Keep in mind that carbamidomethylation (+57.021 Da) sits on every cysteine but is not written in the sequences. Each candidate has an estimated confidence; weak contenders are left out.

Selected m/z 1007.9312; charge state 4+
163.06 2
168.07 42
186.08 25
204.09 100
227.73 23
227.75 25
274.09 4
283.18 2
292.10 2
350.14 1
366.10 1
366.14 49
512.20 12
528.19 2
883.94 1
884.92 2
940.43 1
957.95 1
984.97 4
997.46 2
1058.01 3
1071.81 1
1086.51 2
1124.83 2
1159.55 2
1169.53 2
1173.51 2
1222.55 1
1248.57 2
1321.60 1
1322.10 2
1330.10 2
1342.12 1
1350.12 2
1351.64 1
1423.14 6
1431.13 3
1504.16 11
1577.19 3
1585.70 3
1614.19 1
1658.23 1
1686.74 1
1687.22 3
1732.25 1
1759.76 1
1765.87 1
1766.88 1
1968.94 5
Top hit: ISPGKN(HexNAc5Hex5Fuc1NeuAc1)ATGMEVGWYR
Certainty: 90%
Modified residues: an N-glycan of composition HexNAc5Hex5Fuc1NeuAc1 on N6 | Mass error: +4.9 ppm | Intensity explained: 71% | Bond coverage: 4 of 15 | Neutral mass: 4027.696 Da
Labelled peaks: {"168.07": "HexNAc-2H2O", "186.08": "HexNAc-H2O", "204.09": "HexNAc", "274.09": "NeuAc-H2O", "283.18": "PGK internal", "292.10": "NeuAc", "366.14": "HexHexNAc", "512.20": "HexHexNAcFuc", "528.19": "Hex2HexNAc", "940.43": "y7", "984.97": "Y1^2+", "997.46": "y8", "1058.01": "Y1+Fuc^2+", "1086.51": "b11", "1159.55": "Y2+Fuc^2+", "1169.53": "y10", "1248.57": "Y4^2+", "1765.87": "Y0", "1766.88": "Y0 isotope", "1968.94": "Y1"}

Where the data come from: The peptides result from digestion with trypsin. The peptide ions were fragmented by HCD.